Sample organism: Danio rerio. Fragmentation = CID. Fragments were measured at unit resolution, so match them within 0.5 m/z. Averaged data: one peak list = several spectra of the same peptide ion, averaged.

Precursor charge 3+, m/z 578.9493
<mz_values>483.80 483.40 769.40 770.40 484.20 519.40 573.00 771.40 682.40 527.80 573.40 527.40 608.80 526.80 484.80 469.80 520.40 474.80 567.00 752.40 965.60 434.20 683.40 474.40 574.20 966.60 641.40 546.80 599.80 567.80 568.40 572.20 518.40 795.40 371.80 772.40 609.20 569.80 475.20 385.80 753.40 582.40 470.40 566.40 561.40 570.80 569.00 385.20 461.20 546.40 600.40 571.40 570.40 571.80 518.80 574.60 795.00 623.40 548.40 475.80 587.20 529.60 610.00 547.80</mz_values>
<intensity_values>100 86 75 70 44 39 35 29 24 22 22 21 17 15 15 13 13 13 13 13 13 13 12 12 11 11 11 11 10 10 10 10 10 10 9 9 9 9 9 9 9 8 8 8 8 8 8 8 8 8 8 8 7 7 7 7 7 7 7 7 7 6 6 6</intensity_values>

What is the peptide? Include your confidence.
EHQVFEPVSYGDTVK
Posterior probability: 99%

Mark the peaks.
385.20 -> y7++, 434.20 -> b7++, 483.40 -> y9++, 518.40 -> b9-H2O++, 519.40 -> y5, 520.40 -> y5 M+1, 527.40 -> b9++, 573.00 -> precursor-H2O+++, 608.80 -> b10++, 623.40 -> b5-H2O, 641.40 -> b5, 682.40 -> y6, 683.40 -> y6 M+1, 752.40 -> b6-H2O or y7-NH3, 769.40 -> y7, 965.60 -> y9

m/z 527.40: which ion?
The peak at m/z 527.40 is b9++: the first 9 residues (EHQVFEPVS), charge 2+.

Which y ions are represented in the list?
y5, y6, y7 and y9.

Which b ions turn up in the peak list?
b5, b7, b9 and b10.